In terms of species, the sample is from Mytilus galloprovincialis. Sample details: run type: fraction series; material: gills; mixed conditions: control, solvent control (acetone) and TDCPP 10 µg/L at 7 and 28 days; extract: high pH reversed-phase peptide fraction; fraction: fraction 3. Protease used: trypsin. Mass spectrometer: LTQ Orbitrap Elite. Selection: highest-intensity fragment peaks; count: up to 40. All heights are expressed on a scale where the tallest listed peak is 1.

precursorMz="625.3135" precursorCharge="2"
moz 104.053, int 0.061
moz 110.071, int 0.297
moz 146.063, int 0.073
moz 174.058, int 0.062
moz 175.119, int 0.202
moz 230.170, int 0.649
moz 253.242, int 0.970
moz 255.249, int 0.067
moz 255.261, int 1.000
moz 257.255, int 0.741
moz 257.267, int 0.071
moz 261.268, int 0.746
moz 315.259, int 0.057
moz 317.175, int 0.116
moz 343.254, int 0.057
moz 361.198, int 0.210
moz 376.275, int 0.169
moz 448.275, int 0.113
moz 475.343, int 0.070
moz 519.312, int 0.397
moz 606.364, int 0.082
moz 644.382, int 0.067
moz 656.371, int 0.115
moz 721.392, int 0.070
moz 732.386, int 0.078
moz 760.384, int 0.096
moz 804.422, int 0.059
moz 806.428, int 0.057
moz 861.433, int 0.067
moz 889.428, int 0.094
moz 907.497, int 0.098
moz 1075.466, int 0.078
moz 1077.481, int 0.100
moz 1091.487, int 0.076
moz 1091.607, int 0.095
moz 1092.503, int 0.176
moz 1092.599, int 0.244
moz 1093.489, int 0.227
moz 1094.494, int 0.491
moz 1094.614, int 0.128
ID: [Acetyl]-MDNK[TMT6plex]EWR
Posterior probability: 0.90
PTMs: acetylation on the N-terminus and a TMT 6/10/11-plex tag on K4; Molecular formula: C51[13C]4H85N14[15N]O16S; Monoisotopic mass: 1248.6124 Da; Intensity explained: 18%; Cleavages seen: 4 of 6; Taxon: Mytilus galloprovincialis; Precursor neutral mass: 1248.612 Da; Order not fixed by the main ion series: D2-K4
Fragment assignments: 104.05 (Imm-M) | 146.06 (a_1) | 174.06 (b_1) | 175.12 (y_1) | 230.17 (intact tag) | 361.20 (y_2) | 732.39 (a_4) | 760.38 (b_4) | 861.43 (a_5) | 889.43 (b_5)